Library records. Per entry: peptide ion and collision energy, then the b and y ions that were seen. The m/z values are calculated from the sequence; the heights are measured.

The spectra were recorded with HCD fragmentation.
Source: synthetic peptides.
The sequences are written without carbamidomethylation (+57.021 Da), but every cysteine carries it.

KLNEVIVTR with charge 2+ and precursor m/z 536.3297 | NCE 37
175.119	17	y1
242.186	6	b2
276.167	5	y2
356.229	1	b3
375.235	8	y3
485.272	1	b4
488.319	24	y4
584.340	3	b5
587.388	27	y5
697.424	2	b6
716.430	23	y6
830.473	100	y7
943.557	64	y8

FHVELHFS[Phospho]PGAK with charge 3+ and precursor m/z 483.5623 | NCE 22
147.113	9	y1
218.150	2	y2
285.135	56	b2
343.649	2	y6^2
372.224	45	y4
382.198	19	b6^2
384.203	8	b3
412.179	7	y7^2
455.732	5	b7^2
468.721	22	y8^2
513.246	11	b4
533.242	8	y9^2
539.223	21	y5
582.776	100	y10^2
616.268	10	b10^2
626.330	9	b5
651.306	17	y11^2
651.787	18	b11^2
686.291	15	y6
763.389	2	b6
823.350	2	y7

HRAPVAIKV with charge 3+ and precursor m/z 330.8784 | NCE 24
118.086	34	y1
147.587	7	b2^2
183.106	9	b3^2
215.655	2	y4^2
231.632	15	b4^2
246.181	20	y2
281.166	25	b5^2
294.167	7	b2
313.715	3	y6^2
316.685	63	b6^2
359.265	2	y3
365.204	12	b3
373.227	31	b7^2
427.285	5	y8^2
430.302	22	y4
437.275	8	b8^2
529.371	3	y5
561.326	13	b5
626.424	3	y6
632.363	100	b6
745.447	54	b7

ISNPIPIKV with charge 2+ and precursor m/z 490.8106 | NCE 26
118.086	2	y1
201.123	33	b2
246.181	24	y2
315.166	13	b3
333.731	15	y6^2
359.265	2	y3
390.753	31	y7^2
412.219	12	b4
434.269	2	y8^2
456.318	100	y4
525.303	11	b5
569.402	9	y5
622.356	3	b6
666.455	100	y6
735.440	6	b7
780.498	53	y7
867.530	63	y8

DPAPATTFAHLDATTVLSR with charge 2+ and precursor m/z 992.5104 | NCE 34
175.119	12	y1
213.087	32	b2
262.151	7	y2
284.124	27	b3
375.235	10	y3
381.177	8	b4
452.214	6	b5
474.303	5	y4
553.262	7	b6
556.807	11	y10^2
575.351	7	y5
592.325	4	y11^2
654.309	3	b7
654.815	1	b13^2
665.859	5	y12^2
676.399	7	y6
716.383	8	y13^2
747.436	50	y7
766.907	16	y14^2
801.378	3	b8
802.426	6	y15^2
850.952	100	y16^2
862.463	42	y8
872.415	3	b9
886.471	13	y17^2
934.997	22	y18^2
975.547	46	y9
1009.474	4	b10
1112.606	61	y10
1122.558	4	b11
1183.643	45	y11
1237.585	1	b12
1308.622	2	b13
1330.711	29	y12
1431.759	23	y13
1532.807	14	y14
1603.844	9	y15
1700.897	23	y16
1771.934	3	y17

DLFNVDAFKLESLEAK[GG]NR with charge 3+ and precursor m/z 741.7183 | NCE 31
175.119	7	y1
229.118	59	b2
289.162	13	y2
301.672	3	y4^2
366.193	2	y5^2
376.187	19	b3
422.735	3	y6^2
466.251	3	y7^2
490.230	18	b4
531.300	22	y3
589.298	15	b5
602.337	48	y4
651.362	22	y10^2
724.896	19	y11^2
731.379	53	y5
760.415	25	y12^2
775.362	3	b7
817.928	100	y13^2
844.464	17	y6
867.463	55	y14^2
922.430	3	b8
924.484	91	y15^2
931.496	47	y7
998.018	63	y16^2
1060.538	47	y8
1173.622	35	y9
1292.652	3	b11
1301.717	8	y10

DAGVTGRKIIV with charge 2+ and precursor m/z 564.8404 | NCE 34
118.086	14	y1
187.071	45	b2
231.170	30	y2
244.093	100	b3
343.161	16	b4
343.240	2	y6^2
393.217	3	b8^2
393.763	13	y7^2
444.209	6	b5
449.759	46	b9^2
471.808	36	y9^2
506.301	26	b10^2
507.327	23	y10^2
628.450	1	y5
657.331	3	b7
685.472	23	y6
785.426	24	b8
786.520	80	y7
885.588	8	y8
898.510	23	b9
942.609	26	y9

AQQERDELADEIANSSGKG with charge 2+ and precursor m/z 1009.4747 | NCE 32
200.103	10	b2
204.134	33	y2
261.156	46	y3
328.162	4	b3
348.188	47	y4
435.220	47	y5
457.204	8	b4
521.252	5	b9^2
549.263	45	y6
578.765	21	b10^2
613.305	10	b5
620.300	66	y7
643.286	43	b11^2
699.828	9	b12^2
728.332	22	b6
733.384	23	y8
735.347	5	b13^2
781.376	5	y15^2
835.884	7	b15^2
857.375	33	b7
862.427	33	y9
909.927	9	y17^2
970.459	36	b8
971.959	7	b18^2
977.453	13	y10
1041.496	36	b9
1048.491	12	y11
1156.523	82	b10
1161.575	9	y12
1285.566	100	b11
1290.617	7	y13
1398.650	66	b12
1405.644	4	y14
1469.687	56	b13
1583.730	38	b14
1670.762	14	b15
1757.794	10	b16
1814.815	9	b17

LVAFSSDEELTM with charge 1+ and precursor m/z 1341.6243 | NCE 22
284.197	2	b3
431.265	4	b4
493.233	2	y4
518.297	4	b5
605.329	3	b6
720.356	17	b7
824.334	7	y7
849.399	24	b8
911.366	10	y8
978.441	96	b9
1058.435	14	y9
1091.526	100	b10
1129.472	16	y10
1192.573	59	b11

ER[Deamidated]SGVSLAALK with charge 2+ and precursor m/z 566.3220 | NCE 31
147.113	10	y1
260.197	11	y2
287.135	6	b2
331.234	14	y3
351.231	2	y7^2
374.167	2	b3
402.271	19	y4
423.258	4	y9^2
515.355	14	y5
602.387	100	y6
701.456	14	y7
758.477	31	y8
845.509	83	y9

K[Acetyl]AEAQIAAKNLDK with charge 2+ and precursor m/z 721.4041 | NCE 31
147.113	9	y1
242.150	100	b2
262.140	23	y2
371.193	90	b3
375.224	6	y3
442.230	26	b4
489.267	28	y4
570.288	26	b5
600.833	28	y11^2
617.362	22	y5
636.351	20	y12^2
683.372	17	b6
688.399	41	y6
759.436	88	y7
872.520	63	y8
1000.579	47	y9
1071.616	59	y10
1200.658	71	y11
1271.695	24	y12
1295.695	9	b12